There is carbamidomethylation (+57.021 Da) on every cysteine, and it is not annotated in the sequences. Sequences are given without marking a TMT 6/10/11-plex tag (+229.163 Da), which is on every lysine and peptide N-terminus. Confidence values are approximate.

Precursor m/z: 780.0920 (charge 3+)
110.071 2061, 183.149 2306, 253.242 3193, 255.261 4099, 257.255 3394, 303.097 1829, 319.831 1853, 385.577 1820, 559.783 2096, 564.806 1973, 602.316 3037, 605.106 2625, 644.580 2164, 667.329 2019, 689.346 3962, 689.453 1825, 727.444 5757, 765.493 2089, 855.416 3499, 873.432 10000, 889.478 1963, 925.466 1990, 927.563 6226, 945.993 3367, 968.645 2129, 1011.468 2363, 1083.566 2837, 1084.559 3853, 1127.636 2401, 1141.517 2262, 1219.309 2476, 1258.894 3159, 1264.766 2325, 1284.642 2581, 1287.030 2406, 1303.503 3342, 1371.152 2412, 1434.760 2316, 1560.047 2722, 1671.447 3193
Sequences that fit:
1) GWESPSPIQEASIPIALTGR | 90%
Chemical formula: C102[13C]4H169N26[15N]O32 | Monoisotopic mass: 2337.2532 Da | Mass error: +0.4 ppm | Matched intensity: 32% | Backbone bonds with an ion: 7 of 19 | Protein: RNA helicase (MGAL_10B063379, A0A126Q9D7) | Protein's organism: Mytilus galloprovincialis | Precursor neutral mass: 2337.254 Da
What each peak is: y7 at 727.444 | y9 at 927.563 | y11 at 1127.636 | b3 at 602.316 | b4 at 689.346 | b6 at 873.432 | b8 at 1083.566 | b6-H2O at 855.416

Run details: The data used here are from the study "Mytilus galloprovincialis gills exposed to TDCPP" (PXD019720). Sample species: Mytilus galloprovincialis. Enzyme: trypsin. Which instrument? LTQ Orbitrap Elite.